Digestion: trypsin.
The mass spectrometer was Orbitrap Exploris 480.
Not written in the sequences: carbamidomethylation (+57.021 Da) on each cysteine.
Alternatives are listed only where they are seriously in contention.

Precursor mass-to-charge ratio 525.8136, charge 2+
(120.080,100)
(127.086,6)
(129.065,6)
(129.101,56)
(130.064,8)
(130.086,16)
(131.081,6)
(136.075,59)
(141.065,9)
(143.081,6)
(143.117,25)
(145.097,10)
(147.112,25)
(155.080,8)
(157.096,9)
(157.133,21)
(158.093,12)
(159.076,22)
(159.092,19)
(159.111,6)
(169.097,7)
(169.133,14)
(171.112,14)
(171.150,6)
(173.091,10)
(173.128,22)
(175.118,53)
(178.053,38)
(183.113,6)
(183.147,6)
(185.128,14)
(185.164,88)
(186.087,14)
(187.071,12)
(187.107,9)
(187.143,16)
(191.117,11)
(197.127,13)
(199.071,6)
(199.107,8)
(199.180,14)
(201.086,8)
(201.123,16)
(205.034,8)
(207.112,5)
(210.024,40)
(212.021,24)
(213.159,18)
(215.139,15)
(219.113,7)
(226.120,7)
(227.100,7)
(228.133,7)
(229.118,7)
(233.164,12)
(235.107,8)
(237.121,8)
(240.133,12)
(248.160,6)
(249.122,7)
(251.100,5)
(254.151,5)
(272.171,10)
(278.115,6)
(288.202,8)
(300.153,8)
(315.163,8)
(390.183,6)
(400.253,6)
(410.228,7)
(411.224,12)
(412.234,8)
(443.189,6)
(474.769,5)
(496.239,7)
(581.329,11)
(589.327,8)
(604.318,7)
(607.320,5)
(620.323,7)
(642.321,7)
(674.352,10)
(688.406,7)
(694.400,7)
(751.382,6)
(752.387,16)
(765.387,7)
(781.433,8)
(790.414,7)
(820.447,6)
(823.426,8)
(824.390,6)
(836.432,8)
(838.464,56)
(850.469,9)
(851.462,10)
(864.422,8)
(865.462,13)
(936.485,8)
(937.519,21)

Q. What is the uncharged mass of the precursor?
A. M = (m/z − 1.00728) × 2 = 1049.613 Da.

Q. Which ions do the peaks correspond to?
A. 129.10 y1-H2O, 130.09 y1-NH3, 136.08 Imm-Y, 147.11 y1, 185.16 a2, 213.16 b2, 248.16 y2, 315.16 int(GSLG), 411.22 y3, 581.33 y5, 694.40 y6, 781.43 y7, 820.45 y8-H2O, 838.46 y8, 937.52 y9

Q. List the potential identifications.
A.
1. IVGSLGIYTK 99%